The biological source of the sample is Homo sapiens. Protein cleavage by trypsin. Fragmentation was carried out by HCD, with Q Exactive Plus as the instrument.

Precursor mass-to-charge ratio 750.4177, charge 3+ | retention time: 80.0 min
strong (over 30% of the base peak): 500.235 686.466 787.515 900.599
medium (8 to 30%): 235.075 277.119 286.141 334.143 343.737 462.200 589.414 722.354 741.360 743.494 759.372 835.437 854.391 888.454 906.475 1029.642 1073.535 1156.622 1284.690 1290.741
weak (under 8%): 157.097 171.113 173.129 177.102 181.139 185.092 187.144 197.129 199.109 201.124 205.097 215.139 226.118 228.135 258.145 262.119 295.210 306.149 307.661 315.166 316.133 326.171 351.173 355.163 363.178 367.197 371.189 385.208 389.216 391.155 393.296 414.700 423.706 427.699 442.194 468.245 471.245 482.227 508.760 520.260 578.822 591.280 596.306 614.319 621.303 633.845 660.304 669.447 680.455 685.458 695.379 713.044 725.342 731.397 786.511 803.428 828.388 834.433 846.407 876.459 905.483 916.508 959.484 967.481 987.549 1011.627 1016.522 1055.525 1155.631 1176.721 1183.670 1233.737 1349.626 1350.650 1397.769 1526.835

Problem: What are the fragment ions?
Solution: 181.14: y1, 393.30: y3, 589.41: y5, 295.21: y5++, 686.47: y6, 343.74: y6++, 787.52: y7, 900.60: y8, 1029.64: y9, 1176.72: y10, 1233.74: y11, 235.08: b2, 334.14: b3, 462.20: b4, 660.30: b6, 759.37: b7, 846.41: b8, 959.48: b9, 1073.54: b11, 669.45: y6-NH3, 1011.63: y9-H2O, 316.13: b3-H2O, 596.31: b6-CH4SO, 741.36: b7-H2O, 828.39: b8-H2O, 1055.53: b11-H2O, 306.15: a3, 171.11: int. LG, 173.13: int. TV-CO, 177.10: int. GF-CO, 187.14: int. IT-CO, 197.13: int. PV, 199.11: int. PT, 201.12: int. TV, 205.10: int. GF, 215.14: int. IT, 226.12: int. QP, 228.14: int. VQ, 258.15: int. SLG, 262.12: int. GGF, 277.12: int. FE, 315.17: int. SVQ, 385.21: int. PTVS

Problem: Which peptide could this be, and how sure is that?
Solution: M(ox)SVQPTVSLGGFEITPPVVLR(+6)
Confidence in the match: very strong
Alternatives: -

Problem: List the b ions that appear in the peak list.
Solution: b2, b3, b4, b6, b7, b8, b9 and b11.

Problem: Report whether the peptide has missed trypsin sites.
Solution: No site was missed.

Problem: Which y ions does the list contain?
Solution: y1, y3, y5, y6, y7, y8, y9, y10 and y11.

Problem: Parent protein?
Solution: Nucleophosmin (NPM1, P06748), residues 81 to 101.